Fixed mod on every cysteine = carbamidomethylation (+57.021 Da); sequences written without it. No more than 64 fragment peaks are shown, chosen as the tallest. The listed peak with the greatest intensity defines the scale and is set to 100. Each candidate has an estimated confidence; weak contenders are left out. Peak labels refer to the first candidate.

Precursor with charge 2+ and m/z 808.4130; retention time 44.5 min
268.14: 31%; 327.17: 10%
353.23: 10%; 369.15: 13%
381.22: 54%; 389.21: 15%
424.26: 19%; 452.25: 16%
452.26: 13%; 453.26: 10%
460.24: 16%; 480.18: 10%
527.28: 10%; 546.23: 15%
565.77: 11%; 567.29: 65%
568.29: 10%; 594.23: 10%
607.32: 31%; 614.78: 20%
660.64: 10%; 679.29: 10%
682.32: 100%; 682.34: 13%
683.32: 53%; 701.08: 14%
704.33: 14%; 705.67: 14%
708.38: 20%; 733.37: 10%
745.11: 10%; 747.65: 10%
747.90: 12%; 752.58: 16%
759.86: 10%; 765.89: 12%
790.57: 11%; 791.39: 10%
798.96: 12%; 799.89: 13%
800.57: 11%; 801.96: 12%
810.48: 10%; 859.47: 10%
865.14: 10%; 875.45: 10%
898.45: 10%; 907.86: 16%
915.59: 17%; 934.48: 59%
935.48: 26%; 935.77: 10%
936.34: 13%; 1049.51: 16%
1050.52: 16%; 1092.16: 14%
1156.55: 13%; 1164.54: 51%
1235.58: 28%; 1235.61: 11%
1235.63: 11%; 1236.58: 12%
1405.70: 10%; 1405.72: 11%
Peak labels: 389.21: y3, 460.24: y4, 607.32: y5, 708.38: y6, 934.48: y8, 1049.51: y9, 1164.54: y10, 1235.58: y11, 1405.72: y13, 759.86: y14 2+, 268.14: b3, 381.22: b4, 452.25: b5, 567.29: b6, 682.32: b7, 1156.55: b11, 353.23: a4, 424.26: a5, 568.29: b6 isotope, 935.48: y8 isotope
Likeliest peptide: PLGLADDPETFAELK
Chance of being right: 0.99
PTMs: none | Monoisotopic mass: 1614.8141 Da | Intensity explained: 51% | Measured neutral mass: 1614.811 Da | Specificity: one end was not made by the enzyme

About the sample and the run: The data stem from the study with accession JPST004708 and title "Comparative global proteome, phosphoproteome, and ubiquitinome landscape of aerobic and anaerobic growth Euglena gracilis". The sample analysed here came from Euglena gracilis. Digestion enzyme: trypsin. Expect fragment mass errors of up to 0.5 m/z.